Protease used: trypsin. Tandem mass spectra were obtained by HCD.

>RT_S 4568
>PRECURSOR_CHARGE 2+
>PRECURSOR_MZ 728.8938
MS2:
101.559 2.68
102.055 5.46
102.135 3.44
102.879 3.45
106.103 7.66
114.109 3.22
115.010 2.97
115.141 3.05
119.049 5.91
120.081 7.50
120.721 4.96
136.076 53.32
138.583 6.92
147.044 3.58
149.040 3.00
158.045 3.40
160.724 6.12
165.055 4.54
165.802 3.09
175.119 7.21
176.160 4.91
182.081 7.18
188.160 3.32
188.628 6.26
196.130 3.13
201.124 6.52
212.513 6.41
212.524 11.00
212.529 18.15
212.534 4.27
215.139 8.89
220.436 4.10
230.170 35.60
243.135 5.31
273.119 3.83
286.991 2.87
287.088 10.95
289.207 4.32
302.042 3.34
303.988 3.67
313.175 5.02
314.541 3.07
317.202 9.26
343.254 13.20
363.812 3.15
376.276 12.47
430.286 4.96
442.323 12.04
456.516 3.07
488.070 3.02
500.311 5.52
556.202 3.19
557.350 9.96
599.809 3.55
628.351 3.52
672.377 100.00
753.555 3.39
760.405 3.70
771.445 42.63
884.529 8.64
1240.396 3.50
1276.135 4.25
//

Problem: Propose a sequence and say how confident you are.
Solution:
* [+229.1629]-LVDDVIYEVY (confidence 0.99)

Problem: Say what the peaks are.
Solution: 672.377 b4+ | 136.076 imm(Y) | 771.445 b5+ | 230.170 cleaved tag | 343.254 b1+ | 442.323 b2+ | 557.350 b3+ | 884.529 b6+ | 182.081 y1+ | 102.055 imm(E)

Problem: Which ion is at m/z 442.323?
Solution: What appears at m/z 442.323 is b2+, namely the first 2 residues (LV), charge 1+.